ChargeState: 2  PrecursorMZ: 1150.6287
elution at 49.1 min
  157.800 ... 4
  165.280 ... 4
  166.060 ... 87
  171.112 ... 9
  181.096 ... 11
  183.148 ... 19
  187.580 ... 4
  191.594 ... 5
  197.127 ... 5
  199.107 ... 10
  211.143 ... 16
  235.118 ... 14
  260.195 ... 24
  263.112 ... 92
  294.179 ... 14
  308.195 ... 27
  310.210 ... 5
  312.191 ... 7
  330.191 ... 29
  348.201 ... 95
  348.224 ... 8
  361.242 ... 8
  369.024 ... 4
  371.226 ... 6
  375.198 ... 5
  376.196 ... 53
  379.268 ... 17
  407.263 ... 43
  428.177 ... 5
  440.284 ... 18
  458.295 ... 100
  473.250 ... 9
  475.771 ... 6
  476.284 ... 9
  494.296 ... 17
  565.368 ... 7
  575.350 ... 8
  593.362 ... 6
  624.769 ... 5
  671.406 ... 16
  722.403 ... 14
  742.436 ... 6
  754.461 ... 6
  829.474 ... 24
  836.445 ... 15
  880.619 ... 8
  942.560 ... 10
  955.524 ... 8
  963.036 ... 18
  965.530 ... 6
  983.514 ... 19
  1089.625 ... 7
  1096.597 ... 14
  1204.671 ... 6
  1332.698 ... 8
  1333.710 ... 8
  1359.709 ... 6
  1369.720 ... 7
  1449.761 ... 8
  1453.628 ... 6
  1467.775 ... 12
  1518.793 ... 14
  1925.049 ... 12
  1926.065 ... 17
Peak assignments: y2 +LK = 260.20 | y3 +T = 361.24 | y4 +P = 458.30 | y7 +GGV = 671.41 | y8 +A = 742.44 | y9 +S = 829.47 | y10 +I = 942.56 | y11 +F = 1089.63 | y13 +EN = 1332.70 | y19 = 1925.05 | y19++ = 963.04 | b1 +(+27.99)-H = 166.06 | b2 +P = 263.11 | b3 +L = 376.20 | b4 +P = 473.25 | y4-H2O = 440.28 | a2 = 235.12 | a3 = 348.20 | int. PT-CO = 171.11 | int. PT-H2O = 181.10 | int. PL-CO = 183.15 | int. VP = 197.13 | int. PT = 199.11 | int. PL = 211.14 | int. PTL-H2O = 294.18 | int. PLP = 308.20 | int. PLV = 310.21 | int. PTL = 312.19 | int. NFI = 375.20 | int. PPLV = 407.26 | int. PPLVS = 494.30 | int. PPLVSV = 593.36 | y13 M+1 = 1333.71 | y19 M+1 = 1926.07
Leading candidate: (+27.99)-HPLPPLVSVENFISAGGVPTLK
Estimated confidence: fairly confident, 85%
Mods: formylation on the N-terminus
Cleavages seen: 13 of 21
Protein's organism: Flavobacterium johnsoniae
Order taken from the database: P5-V9, E10-N11, G16-V18, L21-K22

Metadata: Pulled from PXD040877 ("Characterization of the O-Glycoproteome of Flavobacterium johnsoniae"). The analysed material came from Flavobacterium johnsoniae UW101. The digesting enzyme was trypsin. The spectra were recorded on Orbitrap Fusion Lumos.